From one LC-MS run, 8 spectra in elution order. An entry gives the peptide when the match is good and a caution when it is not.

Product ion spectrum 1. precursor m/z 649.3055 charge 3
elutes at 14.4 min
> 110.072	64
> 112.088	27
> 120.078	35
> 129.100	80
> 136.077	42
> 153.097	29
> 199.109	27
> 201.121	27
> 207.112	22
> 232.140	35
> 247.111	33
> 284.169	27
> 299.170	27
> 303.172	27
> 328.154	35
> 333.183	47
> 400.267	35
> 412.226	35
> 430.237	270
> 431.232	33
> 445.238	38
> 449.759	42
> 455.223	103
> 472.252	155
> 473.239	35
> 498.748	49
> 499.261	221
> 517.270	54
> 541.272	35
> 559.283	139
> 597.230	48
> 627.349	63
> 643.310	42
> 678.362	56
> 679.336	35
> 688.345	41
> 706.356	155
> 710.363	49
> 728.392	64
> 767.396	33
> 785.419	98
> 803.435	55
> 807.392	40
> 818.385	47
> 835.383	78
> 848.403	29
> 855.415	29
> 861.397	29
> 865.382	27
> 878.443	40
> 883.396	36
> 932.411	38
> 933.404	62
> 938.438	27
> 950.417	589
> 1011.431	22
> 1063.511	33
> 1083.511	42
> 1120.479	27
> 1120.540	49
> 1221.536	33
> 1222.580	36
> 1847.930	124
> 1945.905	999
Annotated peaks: 232.140 (y(2)) | 333.183 (y(3)) | 430.237 (y(4)) | 597.230 (y(5)) | 883.396 (y(8)) | 498.748 (y(9)^2+) | 472.252 (b(4)) | 559.283 (b(5)) | 706.356 (b(6)) | 835.383 (b(7)) | 950.417 (b(8)) | 1063.511 (b(9)) | 1120.540 (b(10)) | 412.226 (y(4)-18) | 207.112 (y(4)-17^2+) | 499.261 (y(5)-98) | 627.349 (y(6)-98) | 728.392 (y(7)-98) | 785.419 (y(8)-98) | 865.382 (y(8)-18) | 449.759 (y(9)-98^2+) | 455.223 (b(4)-17) | 541.272 (b(5)-18) | 688.345 (b(6)-18) | 932.411 (b(8)-18) | 933.404 (b(8)-17) | 643.310 (precursor-18^3+) | 1945.905 (precursor) | 199.109 (int(PT)) | 112.088 (imm(R-17)) | 120.078 (imm(F))
Shortlist:
* RSLDSFEDLGTKS(+79.97)PTGR: 0.98
Bond coverage: 11 of 16
Stretches of unproven order: R1-D4, T11-K12, G16-R17

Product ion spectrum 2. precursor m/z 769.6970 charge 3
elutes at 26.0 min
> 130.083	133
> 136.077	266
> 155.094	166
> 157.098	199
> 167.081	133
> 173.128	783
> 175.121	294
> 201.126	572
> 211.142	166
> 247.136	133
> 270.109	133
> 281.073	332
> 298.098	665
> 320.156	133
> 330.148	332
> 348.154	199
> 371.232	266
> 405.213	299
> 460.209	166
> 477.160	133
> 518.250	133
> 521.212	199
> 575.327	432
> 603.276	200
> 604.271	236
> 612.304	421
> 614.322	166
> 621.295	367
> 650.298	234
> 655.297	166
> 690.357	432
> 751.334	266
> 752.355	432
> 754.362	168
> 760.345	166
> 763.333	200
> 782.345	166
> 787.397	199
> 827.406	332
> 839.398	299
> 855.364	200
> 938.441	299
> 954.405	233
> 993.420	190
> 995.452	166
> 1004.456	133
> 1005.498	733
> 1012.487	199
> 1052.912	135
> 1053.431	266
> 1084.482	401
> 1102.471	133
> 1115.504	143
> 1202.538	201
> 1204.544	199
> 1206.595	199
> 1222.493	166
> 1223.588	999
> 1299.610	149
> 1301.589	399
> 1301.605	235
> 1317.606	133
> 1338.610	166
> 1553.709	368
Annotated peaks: 175.121 (y(1)) | 575.327 (y(5)) | 690.357 (y(6)) | 827.406 (y(7)) | 1012.487 (y(9)) | 1223.588 (y(11)) | 612.304 (y(11)^2+) | 1338.610 (y(12)) | 1553.709 (y(14)) | 1005.498 (y(18)^2+) | 298.098 (b(2)) | 655.297 (b(5)) | 754.362 (b(6)) | 1084.482 (b(9)) | 405.213 (y(7)-18^2+) | 938.441 (y(8)-17) | 995.452 (y(9)-17)
Shortlist:
* HC(+57.02)PLFVSQDPNGQHDGFPVR: 0.99
Bond coverage: 10 of 19
Stretches of unproven order: H1-C2, P3-F5, S7-Q8, P10-N11, G12-Q13, G16-V19

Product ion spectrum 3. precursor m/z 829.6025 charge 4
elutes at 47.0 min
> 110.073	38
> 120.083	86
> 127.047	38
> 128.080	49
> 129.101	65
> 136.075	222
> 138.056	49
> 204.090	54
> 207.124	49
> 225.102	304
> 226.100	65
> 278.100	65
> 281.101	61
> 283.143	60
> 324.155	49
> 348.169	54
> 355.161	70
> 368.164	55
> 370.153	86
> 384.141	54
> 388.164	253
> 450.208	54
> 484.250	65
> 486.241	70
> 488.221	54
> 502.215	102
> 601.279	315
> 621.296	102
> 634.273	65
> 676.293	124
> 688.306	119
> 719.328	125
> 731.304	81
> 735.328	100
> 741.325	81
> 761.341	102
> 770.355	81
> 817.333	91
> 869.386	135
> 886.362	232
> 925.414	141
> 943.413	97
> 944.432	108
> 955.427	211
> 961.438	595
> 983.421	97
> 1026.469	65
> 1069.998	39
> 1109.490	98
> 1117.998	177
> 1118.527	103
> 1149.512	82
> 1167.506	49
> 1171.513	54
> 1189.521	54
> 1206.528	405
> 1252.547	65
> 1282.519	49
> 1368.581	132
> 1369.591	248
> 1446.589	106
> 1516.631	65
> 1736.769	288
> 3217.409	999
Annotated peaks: 484.250 (y(4)) | 621.296 (y(5)) | 735.328 (y(6)) | 961.438 (y(8)) | 1149.512 (y(10)) | 1206.528 (y(11)) | 1369.591 (y(12)) | 1736.769 (y(15)) | 925.414 (y(16)^2+) | 1117.998 (y(20)^2+) | 225.102 (b(2)) | 388.164 (b(3)) | 601.279 (b(6)) | 688.306 (b(7)) | 817.333 (b(8)) | 129.101 (y(1)-18) | 943.413 (y(8)-18) | 1189.521 (y(11)-17) | 676.293 (y(12)-18^2+) | 1109.490 (y(20)-17^2+) | 370.153 (b(3)-18) | 886.362 (b(9)-98) | 983.421 (b(10)-98) | 1167.506 (b(12)-98) | 1368.581 (b(14)-98) | 741.325 (b(15)-98^2+) | 1282.519 (b(24)-17^2+) | 110.073 (imm(H)) | 120.083 (imm(F)) | 136.075 (imm(Y))
Shortlist:
* SHYGGVSES(+79.97)PPSNSIGYFYGSTPENHSSYK: 0.98
Bond coverage: 15 of 29
Stretches of unproven order: S1-H2, G4-V6, S9-P10, P11-S14, G16-F18, S21-T22, P23-E24, S27-K30

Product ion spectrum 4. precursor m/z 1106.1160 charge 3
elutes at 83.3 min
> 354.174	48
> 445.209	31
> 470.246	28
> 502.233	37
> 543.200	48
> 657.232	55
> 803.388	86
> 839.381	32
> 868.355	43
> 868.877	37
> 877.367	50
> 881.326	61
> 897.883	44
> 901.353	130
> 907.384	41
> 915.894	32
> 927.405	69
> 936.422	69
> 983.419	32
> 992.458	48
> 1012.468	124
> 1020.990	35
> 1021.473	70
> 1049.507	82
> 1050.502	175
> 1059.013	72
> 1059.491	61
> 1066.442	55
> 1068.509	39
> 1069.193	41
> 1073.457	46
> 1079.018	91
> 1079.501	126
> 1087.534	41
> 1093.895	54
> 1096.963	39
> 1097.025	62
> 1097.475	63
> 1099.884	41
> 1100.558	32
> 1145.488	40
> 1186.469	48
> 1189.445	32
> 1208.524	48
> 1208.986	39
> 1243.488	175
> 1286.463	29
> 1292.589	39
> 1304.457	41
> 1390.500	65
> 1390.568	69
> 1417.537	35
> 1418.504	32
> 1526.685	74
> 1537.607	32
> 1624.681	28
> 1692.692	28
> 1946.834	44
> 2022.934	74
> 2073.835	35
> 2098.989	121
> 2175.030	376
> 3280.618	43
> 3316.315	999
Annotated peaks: 543.200 (y(5)) | 657.232 (y(7)) | 901.353 (y(9)) | 1186.469 (y(13)) | 1243.488 (y(14)) | 1390.568 (y(15)) | 1537.607 (y(16)) | 1624.681 (y(17)) | 1189.445 (b(12)) | 1304.457 (b(13)) | 1417.537 (b(14)) | 1692.692 (b(16)) | 2073.835 (b(19)) | 445.209 (y(5)-98) | 502.233 (y(6)-98) | 803.388 (y(9)-98) | 1145.488 (y(14)-98) | 1292.589 (y(15)-98) | 1526.685 (y(17)-98) | 868.355 (y(18)-17^2+) | 881.326 (b(10)-64) | 1286.463 (b(13)-18) | 1073.457 (precursor-98^3+) | 3316.315 (precursor)
Shortlist:
* EGMGGGGM(+15.99)HDPFDIFQSFFGGGGNPFGGGGS(+79.97)SR: 0.35
* EGM(+15.99)GGGGMHDPFDIFQSFFGGGGNPFGGGGS(+79.97)SR: 0.25
* EGM(+15.99)GGGGMHDPFDIFQSFFGGGGNPFGGGGSS(+79.97)R: 0.25
Same sequence; the site is what is uncertain.

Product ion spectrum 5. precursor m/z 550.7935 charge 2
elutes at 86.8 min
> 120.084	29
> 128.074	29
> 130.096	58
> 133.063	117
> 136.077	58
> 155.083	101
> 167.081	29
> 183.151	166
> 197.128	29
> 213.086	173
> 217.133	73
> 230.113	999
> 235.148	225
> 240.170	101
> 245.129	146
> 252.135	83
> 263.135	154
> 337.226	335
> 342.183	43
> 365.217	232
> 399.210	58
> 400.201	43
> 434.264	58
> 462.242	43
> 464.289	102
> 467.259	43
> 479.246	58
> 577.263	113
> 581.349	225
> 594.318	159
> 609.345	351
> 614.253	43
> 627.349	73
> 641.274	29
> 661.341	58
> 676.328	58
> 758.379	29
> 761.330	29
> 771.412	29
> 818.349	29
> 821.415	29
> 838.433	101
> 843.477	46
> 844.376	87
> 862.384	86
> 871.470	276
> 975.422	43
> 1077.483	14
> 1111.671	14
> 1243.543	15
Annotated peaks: none
Shortlist: none found

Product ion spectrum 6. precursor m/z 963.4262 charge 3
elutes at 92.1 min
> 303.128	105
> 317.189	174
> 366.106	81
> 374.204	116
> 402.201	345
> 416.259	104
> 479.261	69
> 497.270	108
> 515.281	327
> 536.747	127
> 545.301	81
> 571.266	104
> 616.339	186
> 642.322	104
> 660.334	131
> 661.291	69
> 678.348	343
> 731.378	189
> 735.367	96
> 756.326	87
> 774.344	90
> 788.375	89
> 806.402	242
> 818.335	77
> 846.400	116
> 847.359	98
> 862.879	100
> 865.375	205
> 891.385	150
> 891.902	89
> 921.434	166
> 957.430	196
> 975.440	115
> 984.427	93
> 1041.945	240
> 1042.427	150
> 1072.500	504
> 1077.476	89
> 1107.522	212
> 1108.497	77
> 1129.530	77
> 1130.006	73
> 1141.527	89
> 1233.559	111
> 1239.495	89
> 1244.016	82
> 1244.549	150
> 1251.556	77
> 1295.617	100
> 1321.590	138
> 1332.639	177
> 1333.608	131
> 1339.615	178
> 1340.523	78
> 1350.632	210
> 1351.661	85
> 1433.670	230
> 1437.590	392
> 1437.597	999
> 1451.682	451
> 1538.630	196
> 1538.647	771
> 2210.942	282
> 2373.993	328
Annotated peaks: 317.189 (y(3)) | 416.259 (y(4)) | 545.301 (y(5)) | 616.339 (y(6)) | 731.378 (y(7)) | 846.400 (y(8)) | 975.440 (y(9)) | 1072.500 (y(10)) | 536.747 (y(10)^2+) | 1239.495 (y(11)) | 1340.523 (y(12)) | 1437.590 (y(13)) | 1538.630 (y(14)) | 862.879 (y(16)^2+) | 891.385 (y(17)^2+) | 984.427 (y(18)^2+) | 1041.945 (y(19)^2+) | 1077.476 (y(20)^2+) | 2210.942 (y(21)) | 2373.993 (y(22)) | 1244.016 (y(23)^2+) | 303.128 (b(3)) | 402.201 (b(4)) | 515.281 (b(5)) | 678.348 (b(6)) | 735.367 (b(7)) | 806.402 (b(8)) | 921.434 (b(9)) | 1107.522 (b(10)) | 1251.556 (b(12)) | 1350.632 (b(13)) | 1451.682 (b(14)) | 1141.527 (y(11)-98) | 571.266 (y(11)-98^2+) | 1339.615 (y(13)-98) | 497.270 (b(5)-18) | 660.334 (b(6)-18) | 1233.559 (b(12)-18) | 1332.639 (b(13)-18) | 1333.608 (b(13)-17) | 1433.670 (b(14)-18) | 374.204 (a(4)) | 957.430 (precursor-18^3+) | 366.106 (int(PTS(+79.97)))
Shortlist:
* STNVLYGADWGSVTPTS(+79.97)PEDDAEVAAR: 0.99
Bond coverage: 22 of 26
Stretches of unproven order: S1-N3, A25-R27

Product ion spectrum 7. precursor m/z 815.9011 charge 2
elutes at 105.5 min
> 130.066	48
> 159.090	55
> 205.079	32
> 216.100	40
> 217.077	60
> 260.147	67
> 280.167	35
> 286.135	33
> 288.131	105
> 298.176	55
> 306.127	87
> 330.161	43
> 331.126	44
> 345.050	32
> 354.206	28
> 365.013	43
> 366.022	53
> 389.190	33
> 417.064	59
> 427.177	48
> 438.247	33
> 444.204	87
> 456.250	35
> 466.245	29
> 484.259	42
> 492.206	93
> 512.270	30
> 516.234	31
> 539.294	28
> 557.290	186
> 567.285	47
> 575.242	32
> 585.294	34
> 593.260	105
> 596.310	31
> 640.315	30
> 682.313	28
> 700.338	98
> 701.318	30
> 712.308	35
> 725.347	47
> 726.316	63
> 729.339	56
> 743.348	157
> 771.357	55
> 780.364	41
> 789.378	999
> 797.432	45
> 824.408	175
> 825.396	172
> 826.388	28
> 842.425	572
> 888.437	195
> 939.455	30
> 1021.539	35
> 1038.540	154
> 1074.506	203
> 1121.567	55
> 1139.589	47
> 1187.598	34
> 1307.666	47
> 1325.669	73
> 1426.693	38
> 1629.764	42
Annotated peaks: none
Shortlist: no confident match

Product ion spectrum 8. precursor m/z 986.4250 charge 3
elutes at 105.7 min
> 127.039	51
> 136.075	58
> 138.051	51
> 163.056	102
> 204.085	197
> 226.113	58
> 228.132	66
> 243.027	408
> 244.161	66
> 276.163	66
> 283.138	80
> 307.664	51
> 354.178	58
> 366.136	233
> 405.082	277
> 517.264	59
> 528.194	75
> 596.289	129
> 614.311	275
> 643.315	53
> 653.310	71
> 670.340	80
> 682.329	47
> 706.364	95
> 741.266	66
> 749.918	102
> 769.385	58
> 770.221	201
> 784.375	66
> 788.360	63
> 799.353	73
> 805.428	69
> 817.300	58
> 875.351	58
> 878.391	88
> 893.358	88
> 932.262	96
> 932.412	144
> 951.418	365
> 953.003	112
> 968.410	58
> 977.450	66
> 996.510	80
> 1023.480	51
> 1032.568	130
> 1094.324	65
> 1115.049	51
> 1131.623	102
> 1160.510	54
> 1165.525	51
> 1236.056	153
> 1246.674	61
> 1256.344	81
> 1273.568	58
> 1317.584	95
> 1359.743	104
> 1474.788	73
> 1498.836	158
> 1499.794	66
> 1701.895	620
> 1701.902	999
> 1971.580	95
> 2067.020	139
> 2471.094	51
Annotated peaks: none
Shortlist: unassigned

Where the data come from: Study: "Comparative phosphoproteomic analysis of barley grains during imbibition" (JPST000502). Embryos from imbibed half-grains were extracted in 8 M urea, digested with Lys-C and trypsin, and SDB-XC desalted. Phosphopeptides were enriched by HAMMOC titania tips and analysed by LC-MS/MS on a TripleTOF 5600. Peptides were produced with trypsin as the protease. The peptides were measured on TripleTOF 5600.